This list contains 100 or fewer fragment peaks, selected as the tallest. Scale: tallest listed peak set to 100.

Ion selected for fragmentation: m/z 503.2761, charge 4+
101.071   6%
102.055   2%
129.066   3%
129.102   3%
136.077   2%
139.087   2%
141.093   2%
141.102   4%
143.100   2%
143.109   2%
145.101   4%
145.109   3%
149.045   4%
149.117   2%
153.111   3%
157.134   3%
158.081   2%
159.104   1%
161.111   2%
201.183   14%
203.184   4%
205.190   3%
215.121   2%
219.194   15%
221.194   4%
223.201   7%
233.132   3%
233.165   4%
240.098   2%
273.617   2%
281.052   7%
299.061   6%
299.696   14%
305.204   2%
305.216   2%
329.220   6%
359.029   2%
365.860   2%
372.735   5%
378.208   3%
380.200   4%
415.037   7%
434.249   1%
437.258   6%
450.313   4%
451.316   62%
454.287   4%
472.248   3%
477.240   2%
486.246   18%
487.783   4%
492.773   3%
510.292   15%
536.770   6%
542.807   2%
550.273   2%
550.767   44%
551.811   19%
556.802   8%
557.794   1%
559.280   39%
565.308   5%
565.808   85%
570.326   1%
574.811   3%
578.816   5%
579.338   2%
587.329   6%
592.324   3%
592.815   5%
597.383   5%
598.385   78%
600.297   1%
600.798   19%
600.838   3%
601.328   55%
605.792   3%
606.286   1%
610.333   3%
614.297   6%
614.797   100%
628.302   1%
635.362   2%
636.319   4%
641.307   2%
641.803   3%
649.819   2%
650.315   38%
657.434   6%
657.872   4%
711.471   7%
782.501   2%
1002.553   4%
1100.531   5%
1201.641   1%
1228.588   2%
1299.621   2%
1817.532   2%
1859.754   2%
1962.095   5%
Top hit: (itraq8)-RLT(ph)SEEQALFK(itraq8) (0.95)
Mods: an iTRAQ 8-plex tag on the N-terminus, phosphorylation on T3 and an iTRAQ 8-plex tag on K11
Formula: C72[13C]14H145N22[15N]2O28P
Intensity explained: 64%
Neutral mass: 2009.075 Da
Annotation: Q immonium at 101.071 | E immonium at 102.055 | y2(2+) at 299.696 | whole tag at 305.216 | b3-98(2+) at 329.220 | b4-98(2+) at 372.735 | b3(2+) at 378.208 | b5-98(2+) at 437.258 | y1 at 451.316 | b5-18(2+) at 477.240 | b5(2+) at 486.246 | b6(2+) at 550.767 | b7-98(2+) at 565.808 | y2 at 598.385 | b8-98(2+) at 601.328 | b7-18(2+) at 605.792 | b7-17(2+) at 606.286 | b7(2+) at 614.797 | b8-18(2+) at 641.307 | b8-17(2+) at 641.803 | b8(2+) at 650.315 | b3-98 at 657.434 | b9-98(2+) at 657.872 | y3 at 711.471 | y4 at 782.501 | b6-98 at 1002.553 | b6 at 1100.531 | b8-98 at 1201.641 | b7 at 1228.588 | b8 at 1299.621

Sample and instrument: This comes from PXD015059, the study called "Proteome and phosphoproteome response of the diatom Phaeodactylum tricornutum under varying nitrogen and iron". The sample comes from Phaeodactylum tricornutum. The sample: material: cells; fraction: fraction 1. Note that the instrument was LTQ Orbitrap Velos.